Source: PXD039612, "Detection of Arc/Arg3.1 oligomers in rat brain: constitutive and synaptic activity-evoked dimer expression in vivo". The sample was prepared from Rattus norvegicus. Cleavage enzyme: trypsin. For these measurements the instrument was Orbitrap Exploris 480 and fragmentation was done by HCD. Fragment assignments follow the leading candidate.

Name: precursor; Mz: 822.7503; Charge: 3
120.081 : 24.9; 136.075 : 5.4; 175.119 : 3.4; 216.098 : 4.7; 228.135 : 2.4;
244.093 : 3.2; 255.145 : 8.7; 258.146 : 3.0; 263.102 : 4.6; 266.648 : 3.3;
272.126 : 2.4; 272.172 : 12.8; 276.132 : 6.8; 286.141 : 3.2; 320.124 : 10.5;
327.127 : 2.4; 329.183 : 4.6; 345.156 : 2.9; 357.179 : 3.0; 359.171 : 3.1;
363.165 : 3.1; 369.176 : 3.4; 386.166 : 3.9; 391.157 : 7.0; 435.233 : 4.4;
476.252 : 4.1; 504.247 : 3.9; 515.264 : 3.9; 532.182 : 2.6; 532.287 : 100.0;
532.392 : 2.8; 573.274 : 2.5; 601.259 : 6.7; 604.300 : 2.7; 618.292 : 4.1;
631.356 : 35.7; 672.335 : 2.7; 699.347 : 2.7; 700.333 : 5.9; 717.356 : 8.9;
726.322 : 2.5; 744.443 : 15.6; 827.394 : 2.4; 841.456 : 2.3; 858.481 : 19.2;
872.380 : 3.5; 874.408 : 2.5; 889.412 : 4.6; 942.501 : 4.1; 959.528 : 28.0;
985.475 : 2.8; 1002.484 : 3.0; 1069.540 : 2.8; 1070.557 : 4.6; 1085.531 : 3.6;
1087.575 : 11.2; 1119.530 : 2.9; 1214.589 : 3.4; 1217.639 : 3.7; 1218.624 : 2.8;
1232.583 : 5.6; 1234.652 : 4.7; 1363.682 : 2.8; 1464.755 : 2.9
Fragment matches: F immonium = 120.081, Y immonium = 136.075, y1 = 175.119, internal TN = 216.098, internal LN = 228.135, internal DGA = 244.093, y2-NH3 = 255.145, internal D(+57.02)L-CO = 258.146, b2 = 263.102, y4 2+ = 266.648, internal VD(+57.02) = 272.126, y2 = 272.172, internal FQ = 276.132, internal D(+57.02)L = 286.141, b3 = 320.124, internal TNL = 329.183, internal DGAL = 357.179, a4 = 363.165, internal NVD(+57.02) = 386.166, b4 = 391.157, y3 = 435.233, a5 = 476.252, b5 = 504.247, y4-NH3 = 515.264, y4 = 532.287, b6-NH3 = 601.259, b6 = 618.292, y5 = 631.356, b7-H2O = 699.347, b7-NH3 = 700.333, b7 = 717.356, y6 = 744.443, y7-NH3 = 841.456, y7 = 858.481, b8-NH3 = 872.380, b8 = 889.412, y8-NH3 = 942.501, y8 = 959.528, b9-NH3 = 985.475, b9 = 1002.484, y9-NH3 = 1070.557, b10-H2O = 1085.531, y9 = 1087.575, b11-H2O = 1214.589, y10-NH3 = 1217.639, b11 = 1232.583, y10 = 1234.652, y11 = 1363.682, y12 = 1464.755
Best hit: FDGALNVD(+57.02)LTEFQTNLVPYPR (prob. 0.90)
Theoretical neutral mass: 2465.2227 Da
Cleavages seen: 19 of 20
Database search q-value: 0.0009
Order taken from the database: F1-D2